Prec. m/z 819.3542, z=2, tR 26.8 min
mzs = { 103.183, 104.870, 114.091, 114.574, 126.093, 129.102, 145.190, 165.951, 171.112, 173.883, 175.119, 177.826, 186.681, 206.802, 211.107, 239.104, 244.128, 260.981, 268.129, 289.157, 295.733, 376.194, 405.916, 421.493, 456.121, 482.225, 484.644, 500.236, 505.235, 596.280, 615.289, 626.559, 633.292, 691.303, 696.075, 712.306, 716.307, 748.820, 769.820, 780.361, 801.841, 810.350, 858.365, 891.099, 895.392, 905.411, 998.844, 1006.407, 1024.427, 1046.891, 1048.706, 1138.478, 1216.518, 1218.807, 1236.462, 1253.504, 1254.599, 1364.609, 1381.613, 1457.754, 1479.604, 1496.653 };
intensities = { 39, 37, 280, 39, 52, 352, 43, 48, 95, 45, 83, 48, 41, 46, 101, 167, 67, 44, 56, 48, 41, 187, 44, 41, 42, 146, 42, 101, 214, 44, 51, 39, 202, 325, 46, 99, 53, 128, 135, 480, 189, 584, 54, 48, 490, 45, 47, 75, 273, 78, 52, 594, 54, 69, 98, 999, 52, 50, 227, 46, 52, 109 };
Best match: (ac)-VDKDNEDFQESNR 0.99
Modifications: acetylation on the N-terminus
Molecular formula: C66H100N20O29
Precursor error: -1.6 ppm
Intensity explained: 71%
From protein: Ceruloplasmin (CP, P00450)
Protein positions: 246-258
Taxon: Homo sapiens
Measured neutral mass: 1636.694 Da
Order not fixed by the main ion series: none
Fragment matches: 114.091 (a1); 175.119 (y1); 239.104 (b2-18); 244.128 (int DK); 289.157 (y2); 376.194 (y3); 482.225 (b4-18); 500.236 (b4); 505.235 (y4); 615.289 (y5-18); 633.292 (y5); 691.303 (y11^2); 748.820 (y12^2); 780.361 (y6); 810.350 (parent-18^2); 895.392 (y7); 1006.407 (y8-18); 1024.427 (y8); 1138.478 (y9); 1236.462 (y10-17); 1253.504 (y10); 1381.613 (y11); 1479.604 (y12-17); 1496.653 (y12)

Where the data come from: The sample was obtained from Homo sapiens. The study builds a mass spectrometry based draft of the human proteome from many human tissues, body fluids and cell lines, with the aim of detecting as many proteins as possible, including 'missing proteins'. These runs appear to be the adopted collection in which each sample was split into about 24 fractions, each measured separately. Digestion protease: trypsin. Dissociation method: HCD.